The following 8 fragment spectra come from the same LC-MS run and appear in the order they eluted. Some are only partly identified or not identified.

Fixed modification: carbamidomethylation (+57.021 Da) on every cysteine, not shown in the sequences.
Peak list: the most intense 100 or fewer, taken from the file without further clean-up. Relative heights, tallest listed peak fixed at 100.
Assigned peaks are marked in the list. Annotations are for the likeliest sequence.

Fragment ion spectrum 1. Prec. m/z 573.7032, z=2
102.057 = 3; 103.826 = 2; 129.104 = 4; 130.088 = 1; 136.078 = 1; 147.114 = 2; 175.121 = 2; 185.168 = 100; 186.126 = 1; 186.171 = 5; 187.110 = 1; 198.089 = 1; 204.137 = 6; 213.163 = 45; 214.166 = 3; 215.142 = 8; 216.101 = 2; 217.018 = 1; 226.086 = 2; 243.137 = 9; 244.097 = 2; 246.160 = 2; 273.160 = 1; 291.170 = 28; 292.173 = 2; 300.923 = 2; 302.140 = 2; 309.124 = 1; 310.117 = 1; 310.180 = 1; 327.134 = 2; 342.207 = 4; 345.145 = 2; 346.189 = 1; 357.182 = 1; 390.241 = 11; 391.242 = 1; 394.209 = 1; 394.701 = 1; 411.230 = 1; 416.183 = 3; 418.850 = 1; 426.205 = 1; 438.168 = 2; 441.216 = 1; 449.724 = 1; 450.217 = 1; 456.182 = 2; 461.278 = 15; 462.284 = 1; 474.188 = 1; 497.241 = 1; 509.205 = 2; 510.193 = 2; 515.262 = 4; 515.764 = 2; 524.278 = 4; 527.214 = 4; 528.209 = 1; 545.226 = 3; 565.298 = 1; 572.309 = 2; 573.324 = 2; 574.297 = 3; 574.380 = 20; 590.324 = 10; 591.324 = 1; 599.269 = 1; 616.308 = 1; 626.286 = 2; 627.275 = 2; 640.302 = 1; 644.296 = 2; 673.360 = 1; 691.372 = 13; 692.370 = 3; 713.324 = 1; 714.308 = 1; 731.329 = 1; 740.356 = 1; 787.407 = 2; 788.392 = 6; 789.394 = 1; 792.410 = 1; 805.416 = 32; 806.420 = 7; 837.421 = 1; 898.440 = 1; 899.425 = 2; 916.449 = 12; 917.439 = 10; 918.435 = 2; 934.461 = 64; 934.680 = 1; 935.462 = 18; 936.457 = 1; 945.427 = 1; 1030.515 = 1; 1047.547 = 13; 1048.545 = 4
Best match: none found

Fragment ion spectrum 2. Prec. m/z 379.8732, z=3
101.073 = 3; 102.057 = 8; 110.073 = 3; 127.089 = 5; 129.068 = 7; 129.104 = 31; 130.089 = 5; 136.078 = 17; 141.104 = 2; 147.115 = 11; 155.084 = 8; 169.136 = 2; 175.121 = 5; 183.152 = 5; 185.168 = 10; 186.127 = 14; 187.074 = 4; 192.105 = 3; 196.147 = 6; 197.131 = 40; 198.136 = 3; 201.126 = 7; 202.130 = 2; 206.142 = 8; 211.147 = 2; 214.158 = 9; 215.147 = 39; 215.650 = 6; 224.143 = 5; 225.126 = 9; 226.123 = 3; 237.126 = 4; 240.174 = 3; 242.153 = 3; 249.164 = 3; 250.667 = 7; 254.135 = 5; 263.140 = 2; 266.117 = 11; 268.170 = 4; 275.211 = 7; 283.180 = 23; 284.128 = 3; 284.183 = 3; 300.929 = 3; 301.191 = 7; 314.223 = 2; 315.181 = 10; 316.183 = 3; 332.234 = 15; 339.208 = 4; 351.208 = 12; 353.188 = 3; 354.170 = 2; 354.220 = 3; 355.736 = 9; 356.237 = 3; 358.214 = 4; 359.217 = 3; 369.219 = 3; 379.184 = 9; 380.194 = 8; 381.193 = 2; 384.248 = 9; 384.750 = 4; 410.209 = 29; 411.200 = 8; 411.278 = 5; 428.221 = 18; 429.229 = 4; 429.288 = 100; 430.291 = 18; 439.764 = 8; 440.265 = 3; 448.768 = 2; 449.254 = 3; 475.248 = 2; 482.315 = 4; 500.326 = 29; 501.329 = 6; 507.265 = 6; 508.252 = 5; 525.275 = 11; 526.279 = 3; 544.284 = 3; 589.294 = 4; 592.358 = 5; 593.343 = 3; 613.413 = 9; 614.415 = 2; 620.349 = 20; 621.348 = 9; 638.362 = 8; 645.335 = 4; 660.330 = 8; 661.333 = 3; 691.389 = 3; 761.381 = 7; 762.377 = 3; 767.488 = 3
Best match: no peptide assigned

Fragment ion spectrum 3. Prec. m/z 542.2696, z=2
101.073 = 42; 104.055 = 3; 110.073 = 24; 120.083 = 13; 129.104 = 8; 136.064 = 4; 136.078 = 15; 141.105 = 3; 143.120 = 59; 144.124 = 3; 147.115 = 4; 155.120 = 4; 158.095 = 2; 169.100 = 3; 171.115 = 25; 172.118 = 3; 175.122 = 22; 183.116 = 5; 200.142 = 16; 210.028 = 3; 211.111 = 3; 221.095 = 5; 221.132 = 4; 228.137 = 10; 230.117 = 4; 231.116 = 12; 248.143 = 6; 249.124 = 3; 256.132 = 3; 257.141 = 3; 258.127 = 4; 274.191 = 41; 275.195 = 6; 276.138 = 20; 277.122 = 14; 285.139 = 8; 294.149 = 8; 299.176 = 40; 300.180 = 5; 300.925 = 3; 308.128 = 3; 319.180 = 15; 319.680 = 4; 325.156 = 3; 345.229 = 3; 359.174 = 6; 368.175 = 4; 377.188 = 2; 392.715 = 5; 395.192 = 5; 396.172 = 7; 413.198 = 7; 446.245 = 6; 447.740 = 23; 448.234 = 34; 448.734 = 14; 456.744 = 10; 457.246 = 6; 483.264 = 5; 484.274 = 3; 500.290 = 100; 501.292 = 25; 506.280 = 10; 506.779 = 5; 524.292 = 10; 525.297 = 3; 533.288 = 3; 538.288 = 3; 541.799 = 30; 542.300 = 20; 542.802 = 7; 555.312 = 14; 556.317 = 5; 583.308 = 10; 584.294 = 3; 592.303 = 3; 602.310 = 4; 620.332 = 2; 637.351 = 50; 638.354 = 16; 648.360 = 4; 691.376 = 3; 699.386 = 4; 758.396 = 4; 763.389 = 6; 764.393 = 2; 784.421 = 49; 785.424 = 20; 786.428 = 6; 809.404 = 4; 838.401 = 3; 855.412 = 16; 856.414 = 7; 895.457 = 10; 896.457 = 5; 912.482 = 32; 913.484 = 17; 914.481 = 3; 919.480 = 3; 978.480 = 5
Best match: not identified

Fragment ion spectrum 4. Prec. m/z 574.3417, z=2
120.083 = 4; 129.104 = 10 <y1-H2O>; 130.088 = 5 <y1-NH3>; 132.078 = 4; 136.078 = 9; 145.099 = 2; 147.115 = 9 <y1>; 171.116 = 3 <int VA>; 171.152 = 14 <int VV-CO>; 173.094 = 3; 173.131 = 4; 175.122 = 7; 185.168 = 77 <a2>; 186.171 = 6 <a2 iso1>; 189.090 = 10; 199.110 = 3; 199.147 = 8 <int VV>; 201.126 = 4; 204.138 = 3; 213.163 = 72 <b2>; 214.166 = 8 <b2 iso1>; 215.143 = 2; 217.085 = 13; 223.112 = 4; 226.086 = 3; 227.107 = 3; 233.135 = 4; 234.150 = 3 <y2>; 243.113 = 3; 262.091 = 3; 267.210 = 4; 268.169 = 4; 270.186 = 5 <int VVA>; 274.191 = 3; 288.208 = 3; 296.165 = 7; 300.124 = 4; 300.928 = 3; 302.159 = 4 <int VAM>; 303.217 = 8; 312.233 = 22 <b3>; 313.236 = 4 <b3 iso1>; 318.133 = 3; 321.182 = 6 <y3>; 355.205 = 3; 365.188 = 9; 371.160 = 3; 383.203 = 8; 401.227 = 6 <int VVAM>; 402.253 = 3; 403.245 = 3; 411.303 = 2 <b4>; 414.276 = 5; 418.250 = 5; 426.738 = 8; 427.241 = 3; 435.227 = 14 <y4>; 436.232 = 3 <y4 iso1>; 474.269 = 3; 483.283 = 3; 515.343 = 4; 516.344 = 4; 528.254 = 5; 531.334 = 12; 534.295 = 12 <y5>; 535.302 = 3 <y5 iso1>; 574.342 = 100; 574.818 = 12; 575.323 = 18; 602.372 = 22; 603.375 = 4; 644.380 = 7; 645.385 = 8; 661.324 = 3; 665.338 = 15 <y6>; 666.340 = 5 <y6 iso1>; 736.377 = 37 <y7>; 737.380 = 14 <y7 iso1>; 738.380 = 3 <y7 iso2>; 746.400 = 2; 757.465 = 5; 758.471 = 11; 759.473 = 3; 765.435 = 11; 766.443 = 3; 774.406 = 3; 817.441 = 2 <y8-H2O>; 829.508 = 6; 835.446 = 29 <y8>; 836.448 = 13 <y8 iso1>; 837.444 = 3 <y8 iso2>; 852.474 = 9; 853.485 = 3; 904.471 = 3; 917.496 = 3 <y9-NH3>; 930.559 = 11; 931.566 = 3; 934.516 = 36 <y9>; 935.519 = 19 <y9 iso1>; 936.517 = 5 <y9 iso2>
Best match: VIVVAMVNSSK as its M+1 isotope [90%]

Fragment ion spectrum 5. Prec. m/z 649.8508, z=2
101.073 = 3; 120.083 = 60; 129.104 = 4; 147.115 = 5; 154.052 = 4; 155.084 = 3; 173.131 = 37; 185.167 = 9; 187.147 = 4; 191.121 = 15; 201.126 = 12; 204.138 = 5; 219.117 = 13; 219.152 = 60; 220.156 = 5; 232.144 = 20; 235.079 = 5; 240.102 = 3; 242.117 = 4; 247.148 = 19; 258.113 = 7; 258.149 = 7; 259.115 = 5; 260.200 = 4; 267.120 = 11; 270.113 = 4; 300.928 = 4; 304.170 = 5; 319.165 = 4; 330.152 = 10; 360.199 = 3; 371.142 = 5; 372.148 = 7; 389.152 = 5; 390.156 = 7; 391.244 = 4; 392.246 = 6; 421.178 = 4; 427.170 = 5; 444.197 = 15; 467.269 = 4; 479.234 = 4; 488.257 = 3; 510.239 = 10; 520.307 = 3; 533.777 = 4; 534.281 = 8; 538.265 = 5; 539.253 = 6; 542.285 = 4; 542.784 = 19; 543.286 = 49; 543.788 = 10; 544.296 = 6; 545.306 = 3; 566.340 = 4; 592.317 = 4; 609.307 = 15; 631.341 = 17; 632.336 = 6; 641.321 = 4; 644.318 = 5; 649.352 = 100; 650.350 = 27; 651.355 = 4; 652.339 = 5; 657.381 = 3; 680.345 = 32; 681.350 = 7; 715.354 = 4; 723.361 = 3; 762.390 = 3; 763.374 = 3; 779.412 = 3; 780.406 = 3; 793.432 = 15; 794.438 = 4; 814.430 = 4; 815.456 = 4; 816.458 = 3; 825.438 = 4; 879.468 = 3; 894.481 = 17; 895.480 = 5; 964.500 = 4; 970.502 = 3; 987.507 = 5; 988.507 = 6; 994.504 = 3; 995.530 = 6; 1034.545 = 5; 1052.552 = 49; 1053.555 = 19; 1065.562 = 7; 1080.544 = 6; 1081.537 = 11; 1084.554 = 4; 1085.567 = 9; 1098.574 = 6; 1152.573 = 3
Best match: no peptide assigned

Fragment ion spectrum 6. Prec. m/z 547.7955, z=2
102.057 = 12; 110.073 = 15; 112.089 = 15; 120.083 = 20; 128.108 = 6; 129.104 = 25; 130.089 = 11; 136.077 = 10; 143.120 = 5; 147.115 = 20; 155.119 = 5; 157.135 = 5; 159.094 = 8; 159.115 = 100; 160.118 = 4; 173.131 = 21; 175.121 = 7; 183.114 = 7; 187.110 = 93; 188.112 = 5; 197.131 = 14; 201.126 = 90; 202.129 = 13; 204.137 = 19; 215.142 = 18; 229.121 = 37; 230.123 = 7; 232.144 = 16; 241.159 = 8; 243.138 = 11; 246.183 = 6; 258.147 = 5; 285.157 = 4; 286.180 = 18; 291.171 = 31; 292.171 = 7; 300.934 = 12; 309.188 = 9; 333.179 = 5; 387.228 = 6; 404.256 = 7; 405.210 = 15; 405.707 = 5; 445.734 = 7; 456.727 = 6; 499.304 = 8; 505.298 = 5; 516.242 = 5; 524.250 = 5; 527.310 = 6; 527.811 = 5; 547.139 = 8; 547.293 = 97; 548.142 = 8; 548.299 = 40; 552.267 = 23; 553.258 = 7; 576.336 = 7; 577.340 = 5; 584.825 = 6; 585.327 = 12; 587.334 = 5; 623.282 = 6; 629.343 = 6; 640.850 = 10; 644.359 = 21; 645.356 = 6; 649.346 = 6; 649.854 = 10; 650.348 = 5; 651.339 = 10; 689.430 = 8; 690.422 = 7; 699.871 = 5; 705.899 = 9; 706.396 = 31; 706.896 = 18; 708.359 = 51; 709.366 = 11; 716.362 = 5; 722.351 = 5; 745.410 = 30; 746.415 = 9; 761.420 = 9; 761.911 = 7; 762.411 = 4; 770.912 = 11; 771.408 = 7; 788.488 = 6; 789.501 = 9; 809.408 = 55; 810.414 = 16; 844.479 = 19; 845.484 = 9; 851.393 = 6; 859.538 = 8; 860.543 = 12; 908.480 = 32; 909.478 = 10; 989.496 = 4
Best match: no reliable match

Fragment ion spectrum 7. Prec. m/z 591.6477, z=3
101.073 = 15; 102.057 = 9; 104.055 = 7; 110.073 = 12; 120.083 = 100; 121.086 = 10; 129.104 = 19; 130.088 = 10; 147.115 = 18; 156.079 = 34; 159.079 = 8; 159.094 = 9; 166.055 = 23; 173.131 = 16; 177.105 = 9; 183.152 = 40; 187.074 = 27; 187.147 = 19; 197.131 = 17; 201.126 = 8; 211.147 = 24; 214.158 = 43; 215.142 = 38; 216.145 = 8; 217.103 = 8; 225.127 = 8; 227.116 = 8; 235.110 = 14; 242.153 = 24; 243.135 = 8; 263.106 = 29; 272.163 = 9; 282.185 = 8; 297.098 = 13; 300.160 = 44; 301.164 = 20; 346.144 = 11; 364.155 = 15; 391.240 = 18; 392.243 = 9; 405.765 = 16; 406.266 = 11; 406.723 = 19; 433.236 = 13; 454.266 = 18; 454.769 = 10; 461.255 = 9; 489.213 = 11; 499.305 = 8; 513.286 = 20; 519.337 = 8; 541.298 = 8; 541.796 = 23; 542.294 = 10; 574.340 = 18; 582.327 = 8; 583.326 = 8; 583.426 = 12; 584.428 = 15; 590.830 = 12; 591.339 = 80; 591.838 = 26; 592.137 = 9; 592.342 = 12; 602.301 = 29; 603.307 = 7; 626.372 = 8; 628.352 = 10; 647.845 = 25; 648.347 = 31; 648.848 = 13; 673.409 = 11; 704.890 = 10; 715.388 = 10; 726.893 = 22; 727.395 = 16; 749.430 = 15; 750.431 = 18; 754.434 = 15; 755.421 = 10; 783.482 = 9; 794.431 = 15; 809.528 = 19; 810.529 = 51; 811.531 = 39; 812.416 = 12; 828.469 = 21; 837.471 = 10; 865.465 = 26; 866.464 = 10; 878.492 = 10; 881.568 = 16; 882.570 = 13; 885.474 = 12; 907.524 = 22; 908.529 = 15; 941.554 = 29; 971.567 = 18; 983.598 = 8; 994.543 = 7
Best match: no confident match

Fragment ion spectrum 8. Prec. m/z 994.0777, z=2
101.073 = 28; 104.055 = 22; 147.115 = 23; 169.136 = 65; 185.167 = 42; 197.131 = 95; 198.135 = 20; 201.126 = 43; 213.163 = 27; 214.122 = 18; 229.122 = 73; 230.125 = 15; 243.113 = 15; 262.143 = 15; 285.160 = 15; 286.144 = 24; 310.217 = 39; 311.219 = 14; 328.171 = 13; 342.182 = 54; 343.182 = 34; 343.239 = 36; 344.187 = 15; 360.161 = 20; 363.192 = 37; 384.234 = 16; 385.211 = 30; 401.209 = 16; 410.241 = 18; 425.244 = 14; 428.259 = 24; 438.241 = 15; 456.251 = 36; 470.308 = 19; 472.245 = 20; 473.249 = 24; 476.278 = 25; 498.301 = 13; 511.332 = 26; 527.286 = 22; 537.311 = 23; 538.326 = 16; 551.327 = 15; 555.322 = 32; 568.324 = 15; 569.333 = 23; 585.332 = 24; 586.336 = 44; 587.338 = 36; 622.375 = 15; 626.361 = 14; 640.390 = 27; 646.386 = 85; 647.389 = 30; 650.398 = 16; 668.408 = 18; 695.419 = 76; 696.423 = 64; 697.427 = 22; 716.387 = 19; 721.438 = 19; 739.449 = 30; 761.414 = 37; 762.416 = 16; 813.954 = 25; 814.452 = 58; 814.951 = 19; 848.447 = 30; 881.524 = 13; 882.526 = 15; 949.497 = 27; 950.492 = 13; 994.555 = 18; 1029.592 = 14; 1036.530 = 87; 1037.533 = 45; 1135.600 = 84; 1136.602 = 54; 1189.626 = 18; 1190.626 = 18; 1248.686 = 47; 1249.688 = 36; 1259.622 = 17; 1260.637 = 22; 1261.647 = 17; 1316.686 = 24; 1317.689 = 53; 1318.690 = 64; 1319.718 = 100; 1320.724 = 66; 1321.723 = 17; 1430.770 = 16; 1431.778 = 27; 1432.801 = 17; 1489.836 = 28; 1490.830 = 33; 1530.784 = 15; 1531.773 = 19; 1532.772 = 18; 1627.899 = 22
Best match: no peptide assigned

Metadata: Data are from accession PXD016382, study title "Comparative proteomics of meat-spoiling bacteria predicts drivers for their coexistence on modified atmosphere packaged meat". The sample: material: bacterial cells; medium: meat simulation medium; time: exponential growth phase. Digestion: trypsin. MS instrument: Q Exactive HF-X | fragmentation: HCD.